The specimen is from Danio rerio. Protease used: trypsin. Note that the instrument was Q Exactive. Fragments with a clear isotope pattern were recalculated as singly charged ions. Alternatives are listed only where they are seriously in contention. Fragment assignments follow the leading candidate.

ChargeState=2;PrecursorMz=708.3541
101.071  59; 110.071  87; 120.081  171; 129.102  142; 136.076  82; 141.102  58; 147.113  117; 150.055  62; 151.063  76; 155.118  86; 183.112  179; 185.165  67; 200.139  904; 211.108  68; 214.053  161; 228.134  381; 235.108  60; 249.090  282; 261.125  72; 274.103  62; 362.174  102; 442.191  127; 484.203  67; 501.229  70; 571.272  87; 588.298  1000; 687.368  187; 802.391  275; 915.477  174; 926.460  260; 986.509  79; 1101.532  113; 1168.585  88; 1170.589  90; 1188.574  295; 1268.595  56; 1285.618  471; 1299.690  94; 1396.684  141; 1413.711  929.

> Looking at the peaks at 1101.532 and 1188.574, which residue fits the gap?
The match is serine (S): gap 87.042, residue mass 87.032.

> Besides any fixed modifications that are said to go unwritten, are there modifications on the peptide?
None to report.

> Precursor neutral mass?
1414.694 Da, i.e. (m/z − 1.00728) × 2.

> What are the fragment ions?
{"y1": 147.11, "y5": 588.30, "y6": 687.37, "y7": 802.39, "y8": 915.48, "y9": 986.51, "y10": 1101.53, "y11": 1188.57, "b2": 228.13, "b5": 501.23, "y1-H2O": 129.10, "y5-NH3": 571.27, "b2-NH3": 211.11, "b5-NH3": 484.20, "a2": 200.14, "internal SDA": 274.10, "internal PTNE": 442.19}

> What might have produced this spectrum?
NLSDAIDVPTNEK (prob. 99%)

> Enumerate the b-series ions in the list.
b2 and b5.

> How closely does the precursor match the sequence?
The theoretical m/z is 708.3543, which gives an error of -0.2 ppm.